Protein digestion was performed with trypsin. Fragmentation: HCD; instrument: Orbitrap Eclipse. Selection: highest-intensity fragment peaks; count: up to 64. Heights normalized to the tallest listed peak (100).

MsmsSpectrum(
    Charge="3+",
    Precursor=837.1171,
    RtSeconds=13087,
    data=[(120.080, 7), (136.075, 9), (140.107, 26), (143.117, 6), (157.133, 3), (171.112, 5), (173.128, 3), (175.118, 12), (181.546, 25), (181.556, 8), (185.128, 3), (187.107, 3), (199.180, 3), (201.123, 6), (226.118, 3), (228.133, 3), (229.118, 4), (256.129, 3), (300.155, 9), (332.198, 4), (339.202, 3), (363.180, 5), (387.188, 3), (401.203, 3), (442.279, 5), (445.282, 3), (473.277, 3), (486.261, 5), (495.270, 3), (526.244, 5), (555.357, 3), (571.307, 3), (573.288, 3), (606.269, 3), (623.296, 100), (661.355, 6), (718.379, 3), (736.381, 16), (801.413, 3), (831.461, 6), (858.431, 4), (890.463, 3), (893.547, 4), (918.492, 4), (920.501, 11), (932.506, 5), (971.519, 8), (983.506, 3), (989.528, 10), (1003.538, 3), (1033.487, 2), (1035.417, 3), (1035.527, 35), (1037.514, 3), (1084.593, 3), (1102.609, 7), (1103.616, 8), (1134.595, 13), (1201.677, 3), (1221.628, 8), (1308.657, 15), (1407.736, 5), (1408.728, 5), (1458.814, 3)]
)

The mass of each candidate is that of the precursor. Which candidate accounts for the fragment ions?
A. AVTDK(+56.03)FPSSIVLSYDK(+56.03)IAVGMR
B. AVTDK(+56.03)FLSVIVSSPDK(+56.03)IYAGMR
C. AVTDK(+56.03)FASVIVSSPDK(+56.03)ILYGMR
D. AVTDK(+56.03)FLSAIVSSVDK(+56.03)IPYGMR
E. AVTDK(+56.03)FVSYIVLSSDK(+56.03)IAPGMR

Candidate D.

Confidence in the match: highly likely
Peak identities: 175.118 -> y1 +R; 363.180 -> y3 +GM; 526.244 -> y4 +Y; 623.296 -> y5 +P; 736.381 -> y6 +I; 920.501 -> y7 +K(+56.03); 1035.527 -> y8 +D; 1134.595 -> y9 +V; 1221.628 -> y10 +S; 1308.657 -> y11 +S; 1407.736 -> y12 +V; 171.112 -> b2 +AV; 387.188 -> b4 +TD; 571.307 -> b5 +K(+56.03); 718.379 -> b6 +F; 831.461 -> b7 +L; 918.492 -> b8 +S; 989.528 -> b9 +A; 495.270 -> b9++; 1102.609 -> b10 +I; 1201.677 -> b11 +V; 606.269 -> y5-NH3; 971.519 -> b9-H2O; 486.261 -> b9-H2O++; 1084.593 -> b10-H2O; 143.117 -> a2; 157.133 -> int AI-CO; 173.128 -> int VT-CO; 185.128 -> int AI; 187.107 -> int VS; 201.123 -> int VT; 300.155 -> int DK(+56.03); 332.198 -> int K(+56.03)F; 401.203 -> int TDK(+56.03); 445.282 -> int K(+56.03)FL; 120.080 -> immonium F; 136.075 -> immonium Y; 1103.616 -> b10 M+1; 1408.728 -> y12 M+1